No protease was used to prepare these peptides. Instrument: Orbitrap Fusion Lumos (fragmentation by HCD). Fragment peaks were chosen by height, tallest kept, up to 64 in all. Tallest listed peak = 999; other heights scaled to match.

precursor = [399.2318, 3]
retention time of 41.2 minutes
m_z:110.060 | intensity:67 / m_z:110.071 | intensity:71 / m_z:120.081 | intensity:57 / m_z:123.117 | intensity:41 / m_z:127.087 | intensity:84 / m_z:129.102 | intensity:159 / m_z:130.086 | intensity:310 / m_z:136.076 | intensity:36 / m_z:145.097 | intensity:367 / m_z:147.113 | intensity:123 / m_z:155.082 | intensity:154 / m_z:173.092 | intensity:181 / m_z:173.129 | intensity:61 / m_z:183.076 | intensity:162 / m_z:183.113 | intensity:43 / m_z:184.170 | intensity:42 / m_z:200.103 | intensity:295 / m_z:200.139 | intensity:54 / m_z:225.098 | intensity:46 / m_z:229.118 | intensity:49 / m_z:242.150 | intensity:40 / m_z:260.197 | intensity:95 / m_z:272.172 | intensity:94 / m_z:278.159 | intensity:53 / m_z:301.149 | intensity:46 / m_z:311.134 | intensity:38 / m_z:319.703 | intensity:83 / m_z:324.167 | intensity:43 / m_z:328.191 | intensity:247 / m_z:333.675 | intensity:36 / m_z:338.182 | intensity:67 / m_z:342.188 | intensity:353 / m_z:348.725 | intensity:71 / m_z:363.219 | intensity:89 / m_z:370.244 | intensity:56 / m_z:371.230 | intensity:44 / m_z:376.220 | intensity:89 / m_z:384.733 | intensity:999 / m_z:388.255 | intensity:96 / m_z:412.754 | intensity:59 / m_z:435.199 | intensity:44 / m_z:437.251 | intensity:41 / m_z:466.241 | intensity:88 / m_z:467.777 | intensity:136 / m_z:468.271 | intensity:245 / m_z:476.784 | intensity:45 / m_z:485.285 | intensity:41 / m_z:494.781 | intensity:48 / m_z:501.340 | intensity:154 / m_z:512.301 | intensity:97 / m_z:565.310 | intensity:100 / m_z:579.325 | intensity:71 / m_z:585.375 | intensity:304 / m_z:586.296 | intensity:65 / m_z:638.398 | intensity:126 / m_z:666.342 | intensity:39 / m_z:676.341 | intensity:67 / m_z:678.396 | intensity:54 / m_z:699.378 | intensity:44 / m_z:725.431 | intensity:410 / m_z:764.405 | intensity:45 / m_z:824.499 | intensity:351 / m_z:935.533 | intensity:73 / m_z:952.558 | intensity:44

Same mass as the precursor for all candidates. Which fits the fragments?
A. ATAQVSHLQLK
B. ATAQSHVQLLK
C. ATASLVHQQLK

Candidate A. For the b and y ions, the match counts are 14 for A, 9 for B and 7 for C.

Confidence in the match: 0.99
Assigned peaks: y1 = 147.113, y2 = 260.197, y3 = 388.255, y4 = 501.340, y5 = 638.398, y5^2 = 319.703, y6 = 725.431, y6^2 = 363.219, y7 = 824.499, y7^2 = 412.754, y8 = 952.558, y8^2 = 476.784, y9^2 = 512.301, b2 = 173.092, y1-H2O = 129.102, y1-NH3 = 130.086, y3-H2O = 370.244, y3-NH3 = 371.230, y8-NH3 = 935.533, y8-H2O^2 = 467.777, y8-NH3^2 = 468.271, b2-H2O = 155.082, a2 = 145.097, int. AQ = 200.103, int. SH = 225.098, int. LQ = 242.150, int. TAQ = 301.149, int. VSH = 324.167, int. SHL = 338.182, int. VSHL = 437.251, int. SHLQ = 466.241, immonium H = 110.071